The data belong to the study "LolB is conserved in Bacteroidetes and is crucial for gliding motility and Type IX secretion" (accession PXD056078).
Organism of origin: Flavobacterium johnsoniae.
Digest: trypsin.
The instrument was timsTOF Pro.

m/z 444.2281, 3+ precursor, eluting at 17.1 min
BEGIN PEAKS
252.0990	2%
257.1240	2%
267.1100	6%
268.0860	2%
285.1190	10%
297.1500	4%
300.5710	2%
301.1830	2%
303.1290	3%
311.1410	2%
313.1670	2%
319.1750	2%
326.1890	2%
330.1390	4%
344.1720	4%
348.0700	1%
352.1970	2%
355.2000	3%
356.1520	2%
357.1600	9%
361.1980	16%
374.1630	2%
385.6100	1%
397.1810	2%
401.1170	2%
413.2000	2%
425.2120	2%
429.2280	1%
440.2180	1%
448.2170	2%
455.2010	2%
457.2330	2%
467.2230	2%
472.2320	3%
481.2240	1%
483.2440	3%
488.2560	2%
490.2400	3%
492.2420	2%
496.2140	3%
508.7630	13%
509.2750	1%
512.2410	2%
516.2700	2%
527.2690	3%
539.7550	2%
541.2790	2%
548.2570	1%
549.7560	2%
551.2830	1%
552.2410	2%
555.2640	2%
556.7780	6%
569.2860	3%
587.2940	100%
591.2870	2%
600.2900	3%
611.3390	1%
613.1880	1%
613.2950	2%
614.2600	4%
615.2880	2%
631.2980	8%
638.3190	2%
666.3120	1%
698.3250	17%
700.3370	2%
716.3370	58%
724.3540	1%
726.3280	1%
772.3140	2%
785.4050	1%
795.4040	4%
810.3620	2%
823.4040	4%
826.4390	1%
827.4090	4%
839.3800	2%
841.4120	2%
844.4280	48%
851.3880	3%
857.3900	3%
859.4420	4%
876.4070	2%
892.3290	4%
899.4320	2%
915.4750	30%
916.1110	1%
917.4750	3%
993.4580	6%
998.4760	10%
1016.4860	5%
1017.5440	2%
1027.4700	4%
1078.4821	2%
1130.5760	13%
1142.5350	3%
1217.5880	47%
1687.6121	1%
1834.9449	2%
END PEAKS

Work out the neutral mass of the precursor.
1329.662 Da, the result of (m/z minus 1.00728) times 3.

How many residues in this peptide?
Its length is 11 residues.

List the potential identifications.
ISNTAKEPEWR (almost certain, 99%)

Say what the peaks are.
361.1980 is y2, 490.2400 is y3, 587.2940 is y4, 716.3370 is y5, 844.4280 is y6, 915.4750 is y7, 508.7630 is y8^2, 1130.5760 is y9, 1217.5880 is y10, 344.1720 is y2-17, 472.2320 is y3-18, 569.2860 is y4-18, 698.3250 is y5-18, 827.4090 is y6-17, 556.7780 is y9-18^2, 600.2900 is y10-18^2, 285.1190 is int SNT-18, 303.1290 is int SNT, 355.2000 is int KEP

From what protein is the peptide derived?
Uncharacterized lipoprotein YddW, UPF0748 family (SAMN05444388_102369, A0A1M5J3A6), residues 333 to 343 (not unique: other genes encoding it, 1).

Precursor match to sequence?
Computed m/z 444.2298, giving -3.9 ppm error.